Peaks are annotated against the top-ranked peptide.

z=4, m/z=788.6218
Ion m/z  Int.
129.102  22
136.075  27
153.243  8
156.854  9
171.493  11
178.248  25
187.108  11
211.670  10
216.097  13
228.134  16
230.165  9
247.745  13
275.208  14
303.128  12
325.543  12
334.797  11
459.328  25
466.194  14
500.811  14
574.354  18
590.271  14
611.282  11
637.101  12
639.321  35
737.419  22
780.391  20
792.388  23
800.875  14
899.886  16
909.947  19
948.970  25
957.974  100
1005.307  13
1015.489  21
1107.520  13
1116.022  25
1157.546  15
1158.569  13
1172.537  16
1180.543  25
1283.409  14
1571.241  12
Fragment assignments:
m/z 275.208: y2 +KK
m/z 459.328: y4 +AL
m/z 230.165: y4^2
m/z 574.354: y5 +N[Deamidated]
m/z 737.419: y6 +Y
m/z 957.974: y17^2
m/z 1015.489: y18^2 +D
m/z 1116.022: y20^2 +SN
m/z 1180.543: y21^2 +E
m/z 187.108: b2 +VS
m/z 792.388: b7
m/z 129.102: y1-H2O
m/z 948.970: y17-H2O^2
m/z 1107.520: y20-NH3^2
m/z 216.097: int. TN
m/z 228.134: int. NI
m/z 303.128: int. STN
m/z 466.194: int. STNY
m/z 136.075: imm Y
Leading candidate: VSTNYNIESNDPAEDDHAETVLYN[Deamidated]ALKK (good)
Modifications: deamidation on N24
Molecular formula: C135H207N35O52
Theoretical neutral mass: 3150.4629 Da
Precursor mass error: -1.5 ppm
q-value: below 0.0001
Observed mass: 3150.458 Da

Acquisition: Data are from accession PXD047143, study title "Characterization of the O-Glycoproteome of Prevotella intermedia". Organism of origin: Prevotella intermedia ATCC 25611 = DSM 20706. Digestion of the proteins employed trypsin. Data were collected on Orbitrap Fusion Lumos.